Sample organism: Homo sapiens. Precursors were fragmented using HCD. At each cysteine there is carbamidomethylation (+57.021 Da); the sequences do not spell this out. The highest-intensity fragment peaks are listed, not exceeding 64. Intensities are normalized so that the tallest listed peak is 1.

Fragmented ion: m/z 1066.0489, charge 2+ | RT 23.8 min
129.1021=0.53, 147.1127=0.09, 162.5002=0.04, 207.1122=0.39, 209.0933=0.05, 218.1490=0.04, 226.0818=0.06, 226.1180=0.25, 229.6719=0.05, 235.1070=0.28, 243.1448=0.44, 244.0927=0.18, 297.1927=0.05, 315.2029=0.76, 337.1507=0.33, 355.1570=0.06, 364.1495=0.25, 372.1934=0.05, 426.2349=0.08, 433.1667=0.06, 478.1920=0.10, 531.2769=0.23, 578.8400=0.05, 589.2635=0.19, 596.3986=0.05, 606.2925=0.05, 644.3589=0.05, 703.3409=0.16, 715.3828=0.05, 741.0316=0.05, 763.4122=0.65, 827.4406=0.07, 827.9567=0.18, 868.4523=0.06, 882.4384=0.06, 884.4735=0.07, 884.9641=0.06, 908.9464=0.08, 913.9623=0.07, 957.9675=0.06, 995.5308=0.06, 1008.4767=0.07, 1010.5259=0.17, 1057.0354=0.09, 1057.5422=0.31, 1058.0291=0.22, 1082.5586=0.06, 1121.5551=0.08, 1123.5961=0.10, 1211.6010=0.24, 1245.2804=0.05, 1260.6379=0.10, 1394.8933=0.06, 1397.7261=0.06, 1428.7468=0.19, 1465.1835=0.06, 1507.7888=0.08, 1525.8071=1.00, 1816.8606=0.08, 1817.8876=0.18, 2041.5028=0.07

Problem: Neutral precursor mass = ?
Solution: Mass (neutral) 2130.083 Da, computed as (m/z − 1.00728) × 2.

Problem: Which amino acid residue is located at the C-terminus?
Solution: Lysine, i.e. K.

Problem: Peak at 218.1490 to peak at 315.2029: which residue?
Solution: For a gap of 97.0539, the match is proline (P), with residue mass 97.0528.

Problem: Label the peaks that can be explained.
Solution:
m/z 129.10: y1-H2O
m/z 147.11: y1
m/z 207.11: a2
m/z 218.15: y2
m/z 226.08: int(EN-H2O)
m/z 235.11: b2
m/z 243.14: int(NK)
m/z 244.09: int(EN)
m/z 297.19: y3-H2O
m/z 315.20: y3
m/z 364.15: b3
m/z 426.23: y4-H2O
m/z 478.19: b4
m/z 531.28: y5
m/z 589.26: b5-NH3
m/z 606.29: b5
m/z 644.36: y6
m/z 703.34: b6
m/z 763.41: y15++
m/z 868.45: y8
m/z 884.47: y17++
m/z 908.95: b17++
m/z 1008.48: b9
m/z 1010.53: y10
m/z 1057.04: prec-H2O++
m/z 1057.54: prec-NH3++
m/z 1121.56: b10
m/z 1123.60: y11
m/z 1428.75: y14
m/z 1507.79: y15-H2O
m/z 1525.81: y15

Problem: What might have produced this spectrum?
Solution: SFENKPPAHIAASHLSEPAK, probability 99%